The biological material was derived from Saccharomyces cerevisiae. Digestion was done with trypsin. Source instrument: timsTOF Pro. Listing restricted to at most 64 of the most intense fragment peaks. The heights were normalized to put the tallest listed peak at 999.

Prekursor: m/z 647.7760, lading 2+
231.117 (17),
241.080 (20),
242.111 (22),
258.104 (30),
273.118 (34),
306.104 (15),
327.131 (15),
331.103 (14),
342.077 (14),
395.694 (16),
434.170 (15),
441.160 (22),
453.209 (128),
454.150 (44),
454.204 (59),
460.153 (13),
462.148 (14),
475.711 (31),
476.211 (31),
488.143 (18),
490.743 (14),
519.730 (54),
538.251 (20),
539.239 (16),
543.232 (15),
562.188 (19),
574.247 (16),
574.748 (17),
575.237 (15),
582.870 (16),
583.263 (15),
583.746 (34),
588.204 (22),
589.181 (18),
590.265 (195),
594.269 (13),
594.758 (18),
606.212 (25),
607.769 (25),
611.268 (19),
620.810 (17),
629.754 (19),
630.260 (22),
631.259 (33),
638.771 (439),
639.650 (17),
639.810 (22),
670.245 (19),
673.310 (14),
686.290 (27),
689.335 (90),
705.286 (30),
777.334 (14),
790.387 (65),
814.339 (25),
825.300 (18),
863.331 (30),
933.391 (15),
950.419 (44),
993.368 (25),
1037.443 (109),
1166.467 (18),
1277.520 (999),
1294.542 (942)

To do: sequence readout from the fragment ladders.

Neutral mass 1293.537 Da (precursor m/z 647.7760, 2+).

Series: y; read from: C-terminus; start: water plus a proton (19.018):
y 453.209: +434.191 = an unread stretch
y 590.265: +137.056 = H
y 689.335: +99.070 = V
y 790.387: +101.052 = T
y 950.419: +160.032 = C(+57.02)
y 1037.443: +87.024 = S
y 1166.467: +129.024 = E
Gap between the last y ion and the whole peptide (MH+): 128.08 = Q

b fragments, read from the N-terminus, starting with one proton (1.007):
b2 258.104: +257.097 = tentatively A + W, or C(+57.02) + P, or E + Q, order unknown
b 606.212: +348.108 = an unread stretch
b 705.286: +99.074 = V

These steps get as far as QESC[Carbamidomethyl]TVH<gap 434.191>, leaving the gaps open.

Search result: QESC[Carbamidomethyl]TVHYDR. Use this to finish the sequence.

Gap 434.191 -> YDR (434.191)
The whole peptide comes to 1293.541 Da, against 1293.537 measured.

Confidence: firm, 99%
Annotated peaks:
mz,ion
453.209,y3 +YDR
590.265,y4 +H
689.335,y5 +V
790.387,y6 +T
395.694,y6(2+)
950.419,y7 +C[Carbamidomethyl]
475.711,y7(2+)
1037.443,y8 +S
1166.467,y9 +E
583.746,y9(2+)
258.104,b2 +QE
606.212,b5 +SC[Carbamidomethyl]T
705.286,b6 +V
273.118,y2-NH3
933.391,y7-NH3
574.748,y9-H2O(2+)
575.237,y9-NH3(2+)
241.080,b2-NH3
327.131,b3-H2O
488.143,b4-NH3
588.204,b5-H2O
589.181,b5-NH3
638.771,precursor-H2O(2+)
1294.542,precursor
476.211,y7(2+) iso1